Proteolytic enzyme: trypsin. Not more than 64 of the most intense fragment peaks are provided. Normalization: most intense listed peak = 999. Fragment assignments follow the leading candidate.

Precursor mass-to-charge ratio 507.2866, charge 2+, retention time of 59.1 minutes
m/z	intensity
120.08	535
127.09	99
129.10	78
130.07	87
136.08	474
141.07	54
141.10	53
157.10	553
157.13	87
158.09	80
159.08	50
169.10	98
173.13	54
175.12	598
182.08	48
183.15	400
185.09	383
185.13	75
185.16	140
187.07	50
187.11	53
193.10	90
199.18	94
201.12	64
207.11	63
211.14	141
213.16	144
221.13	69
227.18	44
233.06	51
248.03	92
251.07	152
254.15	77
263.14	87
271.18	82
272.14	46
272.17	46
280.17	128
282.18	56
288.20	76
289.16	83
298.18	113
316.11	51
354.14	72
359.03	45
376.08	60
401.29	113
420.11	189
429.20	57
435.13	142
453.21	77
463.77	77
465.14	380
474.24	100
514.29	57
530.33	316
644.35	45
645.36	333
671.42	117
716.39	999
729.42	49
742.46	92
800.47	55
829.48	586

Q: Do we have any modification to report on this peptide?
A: Negative.

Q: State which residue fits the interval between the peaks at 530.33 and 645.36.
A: Gap: 115.03 | Match: aspartate (D) | Residue mass: 115.03

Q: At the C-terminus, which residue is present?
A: Arginine, symbol R.

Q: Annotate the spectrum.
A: 175.12 is y_1; 288.20 is y_2; 401.29 is y_3; 530.33 is y_4; 645.36 is y_5; 716.39 is y_6; 829.48 is y_7; 463.77 is y_8++; 185.09 is b_2; 298.18 is b_3; 158.09 is y_1-NH3; 271.18 is y_2-NH3; 280.17 is b_3-H2O; 157.10 is a_2; 157.13 is int LA-CO; 159.08 is int AD-CO; 183.15 is int PL-CO; 185.13 is int LA; 187.07 is int AD; 199.18 is int LL-CO; 211.14 is int PL; 227.18 is int LL; 282.18 is int PLA; 316.11 is int ADE; 429.20 is int LADE

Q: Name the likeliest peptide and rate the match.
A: {"SPLADELLR": 0.99}

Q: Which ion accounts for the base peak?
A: For m/z 716.39, the assignment is y_6: the last 6 residues (ADELLR), charge 1+.

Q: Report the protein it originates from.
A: Vps16 N-terminal domain-containing protein (PTSG_06574, F2UG74, Salpingoeca rosetta), residues 298 to 306.

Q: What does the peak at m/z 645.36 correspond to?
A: The peak at m/z 645.36 is the ion y_5, which here means the last 5 residues (DELLR), charge 1+.

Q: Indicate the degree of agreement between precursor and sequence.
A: The expected m/z is 507.2849, making the error +3.3 ppm.